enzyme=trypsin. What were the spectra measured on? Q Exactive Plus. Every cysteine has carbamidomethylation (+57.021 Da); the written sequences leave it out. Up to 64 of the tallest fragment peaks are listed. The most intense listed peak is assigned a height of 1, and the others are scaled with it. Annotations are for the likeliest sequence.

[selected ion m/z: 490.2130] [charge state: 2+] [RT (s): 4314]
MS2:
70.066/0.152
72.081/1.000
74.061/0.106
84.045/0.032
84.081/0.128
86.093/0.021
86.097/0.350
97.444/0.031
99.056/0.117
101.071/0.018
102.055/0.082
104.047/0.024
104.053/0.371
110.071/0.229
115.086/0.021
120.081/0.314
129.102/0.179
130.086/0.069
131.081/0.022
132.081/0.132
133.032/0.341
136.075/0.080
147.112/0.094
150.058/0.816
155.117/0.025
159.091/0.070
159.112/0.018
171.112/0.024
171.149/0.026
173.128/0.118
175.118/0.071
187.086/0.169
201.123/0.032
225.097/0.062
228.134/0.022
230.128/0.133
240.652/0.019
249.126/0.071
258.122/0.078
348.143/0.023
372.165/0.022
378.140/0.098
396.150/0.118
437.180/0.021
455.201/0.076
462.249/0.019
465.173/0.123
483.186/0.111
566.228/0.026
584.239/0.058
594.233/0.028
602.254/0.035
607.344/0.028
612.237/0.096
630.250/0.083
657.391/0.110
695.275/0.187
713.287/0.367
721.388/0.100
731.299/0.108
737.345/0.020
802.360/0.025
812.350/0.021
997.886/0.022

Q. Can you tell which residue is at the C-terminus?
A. Methionine, i.e. M.

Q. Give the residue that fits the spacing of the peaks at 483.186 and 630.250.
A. Between the peaks lies a gap of 147.064, matching phenylalanine (F), for which the residue mass is 147.068.

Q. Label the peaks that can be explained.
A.
ion	m/z
y1+ +M	150.058
y2+ +V	249.126
b3+ +EEH	396.150
b4+ +S	483.186
b5+ +F	630.250
b6+ +T	731.299
b3-H2O+	378.140
b4-H2O+	465.173
b5-H2O+	612.237
b6-H2O+	713.287
b7-H2O+	812.350
a1+	102.055
a5+	602.254
internal-TV-CO	173.128
internal-TV	201.123
internal-HS	225.097
internal-HSF	372.165
imm(V)	72.081
imm(T)	74.061
imm(E-H2O)	84.045
imm(M)	104.053
imm(H)	110.071
imm(F)	120.081

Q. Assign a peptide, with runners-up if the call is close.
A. EEHSFTVM, probability 98%

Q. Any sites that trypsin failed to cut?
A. The peptide contains none.

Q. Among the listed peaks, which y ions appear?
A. y1 and y2.

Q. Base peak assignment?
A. The ion imm(V) gives the peak at m/z 72.081; it corresponds to the immonium ion of valine.